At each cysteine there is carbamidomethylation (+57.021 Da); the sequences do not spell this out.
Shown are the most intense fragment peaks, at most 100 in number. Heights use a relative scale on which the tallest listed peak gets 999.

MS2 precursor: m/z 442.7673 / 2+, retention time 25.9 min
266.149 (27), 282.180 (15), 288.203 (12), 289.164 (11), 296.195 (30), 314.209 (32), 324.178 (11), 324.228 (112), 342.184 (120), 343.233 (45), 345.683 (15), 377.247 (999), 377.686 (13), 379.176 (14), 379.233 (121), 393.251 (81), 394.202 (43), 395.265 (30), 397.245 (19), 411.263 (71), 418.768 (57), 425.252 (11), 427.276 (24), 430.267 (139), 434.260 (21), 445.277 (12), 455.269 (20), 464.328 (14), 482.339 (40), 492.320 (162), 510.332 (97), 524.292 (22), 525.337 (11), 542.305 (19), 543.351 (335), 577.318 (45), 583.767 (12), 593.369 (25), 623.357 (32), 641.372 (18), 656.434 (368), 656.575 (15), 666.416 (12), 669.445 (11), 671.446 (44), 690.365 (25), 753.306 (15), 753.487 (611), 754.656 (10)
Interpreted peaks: 296.20: LLS-H2O internal, 314.21: LLS internal, 324.18: b3-H2O, 324.23: PLL internal, 342.18: b3, 343.23: y3, 377.25: y7^2+, 397.25: LSVP internal, 411.26: PLLS internal, 427.28: a4, 430.27: y4, 455.27: b4, 510.33: PLLSV internal, 524.29: b5-H2O, 525.34: y5-H2O, 542.31: b5, 543.35: y5, 623.36: b6-H2O, 641.37: b6, 656.43: y6, 753.49: y7
Best match: MPLLSVPK (prob. 0.99)
Theoretical neutral mass: 883.5201 Da; Error: -0.1 ppm; From protein: thioredoxin-dependent peroxiredoxin (MXAN_6310, Q1CYT8); Protein positions: 120-127; Organism: Myxococcus xanthus; Observed mass: 883.520 Da; Residues the ladder does not order: P7-K8

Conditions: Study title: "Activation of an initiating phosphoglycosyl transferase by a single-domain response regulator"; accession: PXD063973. Sample source (organism): Myxococcus xanthus DK 1622. Experimental condition: strain: DK1622 background; material: cells. Digestion of the proteins employed trypsin. The mass spectrometer used was Orbitrap Exploris 480, with HCD as the fragmentation method.